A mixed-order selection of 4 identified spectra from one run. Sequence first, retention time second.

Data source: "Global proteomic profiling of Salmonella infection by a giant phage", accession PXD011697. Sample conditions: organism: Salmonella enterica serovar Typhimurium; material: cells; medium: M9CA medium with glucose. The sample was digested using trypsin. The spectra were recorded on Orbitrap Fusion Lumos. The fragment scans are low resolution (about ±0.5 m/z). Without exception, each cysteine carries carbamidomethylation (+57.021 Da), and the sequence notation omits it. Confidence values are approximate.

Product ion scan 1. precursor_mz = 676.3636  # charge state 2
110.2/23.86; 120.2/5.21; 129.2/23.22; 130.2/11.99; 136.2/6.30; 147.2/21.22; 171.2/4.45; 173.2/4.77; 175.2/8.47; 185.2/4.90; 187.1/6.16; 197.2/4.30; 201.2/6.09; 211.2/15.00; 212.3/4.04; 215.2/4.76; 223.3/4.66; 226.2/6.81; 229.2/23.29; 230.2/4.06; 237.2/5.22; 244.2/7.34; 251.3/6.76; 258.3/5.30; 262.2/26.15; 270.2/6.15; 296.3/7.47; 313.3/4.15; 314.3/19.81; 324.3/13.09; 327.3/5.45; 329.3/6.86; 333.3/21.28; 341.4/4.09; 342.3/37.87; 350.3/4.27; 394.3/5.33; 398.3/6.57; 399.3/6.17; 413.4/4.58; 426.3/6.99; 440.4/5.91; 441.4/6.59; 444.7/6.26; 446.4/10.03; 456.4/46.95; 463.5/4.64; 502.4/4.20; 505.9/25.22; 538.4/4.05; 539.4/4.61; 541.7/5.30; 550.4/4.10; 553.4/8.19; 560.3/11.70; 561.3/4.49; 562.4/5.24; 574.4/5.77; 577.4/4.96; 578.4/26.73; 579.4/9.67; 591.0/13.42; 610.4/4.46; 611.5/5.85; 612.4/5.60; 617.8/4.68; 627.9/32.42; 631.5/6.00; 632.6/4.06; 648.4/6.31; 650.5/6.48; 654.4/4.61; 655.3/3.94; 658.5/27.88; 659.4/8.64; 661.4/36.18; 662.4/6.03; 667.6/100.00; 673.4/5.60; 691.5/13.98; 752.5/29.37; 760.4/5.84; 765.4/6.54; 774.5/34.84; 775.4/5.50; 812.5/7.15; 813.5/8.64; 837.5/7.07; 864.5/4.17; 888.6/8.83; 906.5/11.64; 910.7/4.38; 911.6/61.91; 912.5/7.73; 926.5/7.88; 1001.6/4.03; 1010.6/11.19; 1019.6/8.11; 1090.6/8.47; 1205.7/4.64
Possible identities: {"[Acetyl]-EGLVHISQIADK": "confident"}
Marked peaks:
- 667.6: prec-H2O 2+
- 911.6: y8
- 456.4: y8 2+
- 342.3: b3
- 661.4: y6
- 774.5: y7
- 578.4: b5
- 262.2: y2
- 505.9: y9 2+
- 110.2: imm(H)
- 229.2: b2
- 129.2: y1-H2O
- 333.3: y3
- 147.2: y1
- 314.3: a3
- 211.2: b2-H2O
- 691.5: b6
- 591.0: y11 2+
- 324.3: b3-H2O
- 560.3: b5-H2O
- 906.5: b8
- 1010.6: y9
- 446.4: y4
- 579.4: b5 iso1
- 888.6: b8-H2O
- 1090.6: b10
- 553.4: y10-H2O 2+
- 1019.6: b9
- 912.5: y8 iso1
- 244.2: y2-H2O
- 441.4: b4
- 201.2: a2
- 662.4: y6 iso1
- 760.4: b7-H2O
- 574.4: y5
- 673.4: b6-H2O
- 775.4: y7 iso1
- 562.4: y10 2+
- 1205.7: b11
- 413.4: a4
- 561.3: b5-H2O iso1
- 550.4: a5
- 1001.6: b9-H2O
tR = 60.5 min

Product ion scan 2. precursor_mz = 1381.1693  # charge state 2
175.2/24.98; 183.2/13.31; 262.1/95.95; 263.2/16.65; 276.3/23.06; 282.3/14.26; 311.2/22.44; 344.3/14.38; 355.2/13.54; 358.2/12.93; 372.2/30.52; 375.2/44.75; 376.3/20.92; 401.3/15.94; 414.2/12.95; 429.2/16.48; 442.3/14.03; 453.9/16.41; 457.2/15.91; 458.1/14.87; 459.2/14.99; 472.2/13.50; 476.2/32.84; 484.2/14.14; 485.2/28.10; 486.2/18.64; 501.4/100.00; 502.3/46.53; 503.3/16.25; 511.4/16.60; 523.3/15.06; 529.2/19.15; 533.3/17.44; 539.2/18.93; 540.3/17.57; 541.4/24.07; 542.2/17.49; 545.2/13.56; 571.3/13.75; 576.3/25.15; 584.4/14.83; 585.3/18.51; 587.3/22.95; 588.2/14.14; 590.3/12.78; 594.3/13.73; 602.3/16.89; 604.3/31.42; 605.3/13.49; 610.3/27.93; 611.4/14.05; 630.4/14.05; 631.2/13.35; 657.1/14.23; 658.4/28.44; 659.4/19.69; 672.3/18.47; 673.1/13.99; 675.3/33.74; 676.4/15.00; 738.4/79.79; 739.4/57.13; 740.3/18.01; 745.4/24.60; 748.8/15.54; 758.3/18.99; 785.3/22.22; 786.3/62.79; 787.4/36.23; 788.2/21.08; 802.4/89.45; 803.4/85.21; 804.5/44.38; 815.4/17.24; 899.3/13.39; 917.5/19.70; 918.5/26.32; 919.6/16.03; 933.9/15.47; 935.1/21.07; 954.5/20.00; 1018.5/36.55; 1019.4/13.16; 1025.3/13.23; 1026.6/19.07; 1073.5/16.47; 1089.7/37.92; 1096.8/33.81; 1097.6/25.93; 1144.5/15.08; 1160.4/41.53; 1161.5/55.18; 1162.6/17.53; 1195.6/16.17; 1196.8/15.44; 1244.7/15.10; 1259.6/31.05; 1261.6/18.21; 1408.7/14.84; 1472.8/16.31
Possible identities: {"NM[Oxidation]ITGAAQMDGAILVVAATDGPM[Oxidation]PQTR": "confident"}
Marked peaks:
- 501.4: y4
- 262.1: b2
- 802.4: y7
- 786.3: b8-NH3
- 375.2: b3
- 1089.7: y10
- 1018.5: y9
- 787.4: b8-NH3 iso1
- 675.3: b7
- 476.2: b4
- 604.3: b6
- 1259.6: y12
- 576.3: a6
- 175.2: y1
- 745.4: y6
- 587.3: b6-NH3
- 785.3: b8-H2O or y7-NH3
- 917.5: y8 or b9-NH3
- 533.3: b5
- 676.4: b7 iso1
- 459.2: b4-NH3
- 484.2: y4-NH3
- 605.3: b6 iso1
- 1019.4: y9 iso1
- 358.2: b3-NH3
tR = 120.9 min

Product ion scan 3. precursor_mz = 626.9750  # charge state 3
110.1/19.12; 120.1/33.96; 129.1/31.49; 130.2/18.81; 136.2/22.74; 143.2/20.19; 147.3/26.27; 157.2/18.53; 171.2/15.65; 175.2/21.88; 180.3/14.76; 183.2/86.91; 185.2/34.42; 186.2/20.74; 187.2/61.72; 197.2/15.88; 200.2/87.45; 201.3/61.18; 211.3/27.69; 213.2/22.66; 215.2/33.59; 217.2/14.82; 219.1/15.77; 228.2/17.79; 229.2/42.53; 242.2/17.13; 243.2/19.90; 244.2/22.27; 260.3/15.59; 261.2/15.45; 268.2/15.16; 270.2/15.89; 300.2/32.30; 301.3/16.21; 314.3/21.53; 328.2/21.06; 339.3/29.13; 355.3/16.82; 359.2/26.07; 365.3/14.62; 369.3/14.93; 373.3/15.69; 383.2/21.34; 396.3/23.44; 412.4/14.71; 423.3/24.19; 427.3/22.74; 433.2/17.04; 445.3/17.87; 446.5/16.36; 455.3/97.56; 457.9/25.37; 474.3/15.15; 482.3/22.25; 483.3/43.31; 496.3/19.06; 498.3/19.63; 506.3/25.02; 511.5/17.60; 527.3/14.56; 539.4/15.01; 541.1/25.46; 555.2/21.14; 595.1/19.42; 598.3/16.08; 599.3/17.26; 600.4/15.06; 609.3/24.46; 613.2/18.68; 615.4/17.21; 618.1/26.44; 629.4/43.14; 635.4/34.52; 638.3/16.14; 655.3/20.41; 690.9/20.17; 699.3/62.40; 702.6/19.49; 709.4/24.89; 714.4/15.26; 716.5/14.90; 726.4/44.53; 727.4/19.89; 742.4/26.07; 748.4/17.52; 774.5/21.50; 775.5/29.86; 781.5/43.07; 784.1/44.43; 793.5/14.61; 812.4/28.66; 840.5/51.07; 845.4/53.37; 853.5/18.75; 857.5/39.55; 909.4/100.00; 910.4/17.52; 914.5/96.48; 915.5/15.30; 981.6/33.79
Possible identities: {"DLALNQAMIPLGSCTM[Oxidation]K": "confident"}
Marked peaks:
- 909.4: y8
- 455.3: y8 2+
- 699.3: y6
- 726.4: b7
- 229.2: b2
- 857.5: b8
- 300.2: b3
- 129.1: y1-H2O
- 812.4: y7
- 709.4: b7-NH3
- 555.2: y4
- 655.3: b6
- 727.4: b7 iso1
- 910.4: y8 iso1
- 638.3: b6-NH3
- 793.5: b15 2+
- 527.3: b5
tR = 77.0 min

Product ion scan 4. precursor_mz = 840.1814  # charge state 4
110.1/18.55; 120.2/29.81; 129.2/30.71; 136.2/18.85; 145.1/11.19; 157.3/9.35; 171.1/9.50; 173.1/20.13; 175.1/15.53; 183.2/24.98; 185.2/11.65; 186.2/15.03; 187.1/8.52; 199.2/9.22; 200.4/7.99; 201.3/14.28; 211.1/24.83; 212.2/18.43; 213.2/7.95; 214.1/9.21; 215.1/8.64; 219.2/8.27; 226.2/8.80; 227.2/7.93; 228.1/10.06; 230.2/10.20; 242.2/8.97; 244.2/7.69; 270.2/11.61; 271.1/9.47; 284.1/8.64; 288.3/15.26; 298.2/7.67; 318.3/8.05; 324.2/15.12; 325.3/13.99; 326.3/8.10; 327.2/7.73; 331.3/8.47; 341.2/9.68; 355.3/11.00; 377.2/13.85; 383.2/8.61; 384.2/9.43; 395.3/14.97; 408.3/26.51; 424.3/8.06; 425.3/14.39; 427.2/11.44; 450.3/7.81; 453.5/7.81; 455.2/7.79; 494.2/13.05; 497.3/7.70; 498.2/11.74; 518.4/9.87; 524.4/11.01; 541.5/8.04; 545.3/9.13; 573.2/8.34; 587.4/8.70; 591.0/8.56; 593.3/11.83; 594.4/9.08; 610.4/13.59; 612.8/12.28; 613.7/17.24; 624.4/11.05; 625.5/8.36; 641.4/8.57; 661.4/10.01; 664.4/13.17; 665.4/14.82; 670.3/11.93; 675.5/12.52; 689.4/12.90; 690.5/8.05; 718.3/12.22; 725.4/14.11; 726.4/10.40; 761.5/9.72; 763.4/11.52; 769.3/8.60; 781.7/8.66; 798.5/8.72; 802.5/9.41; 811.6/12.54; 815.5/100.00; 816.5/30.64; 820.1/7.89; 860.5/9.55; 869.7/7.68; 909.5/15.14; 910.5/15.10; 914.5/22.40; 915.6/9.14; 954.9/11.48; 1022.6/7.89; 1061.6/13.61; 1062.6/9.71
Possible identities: {"ATGM[Oxidation]TDSDFGKPIIAVVNSFTQFVPGHVHLR": "confident"}
Marked peaks:
- 815.5: y7
- 816.5: y7 iso1
- 120.2: imm(F)
- 914.5: y8
- 173.1: b2
- 110.1: imm(H)
- 175.1: y1
- 288.3: y2
- 425.3: y3
- 377.2: b4
- 1061.6: y9
- 612.8: b12 2+
- 593.3: b6
- 270.2: y2-H2O
- 145.1: a2
- 524.4: y4
- 230.2: b3
- 661.4: y5
- 761.5: b15 2+
- 1062.6: y9 iso1
- 860.5: b17 2+ or y15-H2O 2+
- 915.6: y8 iso1
- 798.5: y7-NH3
- 820.1: y14 2+
- 450.3: a5
- 869.7: y15 2+
tR = 109.1 min